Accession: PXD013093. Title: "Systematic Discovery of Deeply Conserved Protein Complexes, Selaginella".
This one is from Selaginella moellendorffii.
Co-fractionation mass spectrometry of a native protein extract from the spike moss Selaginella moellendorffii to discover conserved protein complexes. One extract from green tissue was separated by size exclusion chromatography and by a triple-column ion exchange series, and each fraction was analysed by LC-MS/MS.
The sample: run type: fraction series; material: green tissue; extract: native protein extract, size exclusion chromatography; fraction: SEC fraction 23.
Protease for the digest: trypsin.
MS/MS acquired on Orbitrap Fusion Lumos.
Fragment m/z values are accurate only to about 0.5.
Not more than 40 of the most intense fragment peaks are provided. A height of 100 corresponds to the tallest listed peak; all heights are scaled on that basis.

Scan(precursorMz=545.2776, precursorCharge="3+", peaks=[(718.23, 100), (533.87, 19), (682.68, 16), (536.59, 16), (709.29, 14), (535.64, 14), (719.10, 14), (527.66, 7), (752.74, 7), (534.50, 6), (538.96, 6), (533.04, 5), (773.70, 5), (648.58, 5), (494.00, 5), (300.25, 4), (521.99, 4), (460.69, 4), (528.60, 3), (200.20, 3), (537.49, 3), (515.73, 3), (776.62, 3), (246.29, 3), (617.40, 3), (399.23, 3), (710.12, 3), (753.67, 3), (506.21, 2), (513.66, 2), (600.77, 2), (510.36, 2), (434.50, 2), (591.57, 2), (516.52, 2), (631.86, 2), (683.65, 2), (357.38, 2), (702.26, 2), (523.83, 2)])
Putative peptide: AQATDHYAQLTVTSK, probability 99%
PTMs: none | Chemical formula: C70H112N20O25 | Calculated mass: 1632.8107 Da | Share of listed intensity explained: 53% | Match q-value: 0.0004 | From protein: non-reducing end alpha-L-arabinofuranosidase (SELMODRAFT_267967, D8RYZ7) | Protein's organism: Selaginella moellendorffii | Order not shown by the fragments: A1-Q2, T4-A8, V12-K15
Assignments: 200.20 [b2] | 434.50 [y4] | 494.00 [b9^2+] | 535.64 [y5] | 648.58 [y6] | 682.68 [y12^2+] | 709.29 [y13-18^2+] | 718.23 [y13^2+] | 776.62 [y7]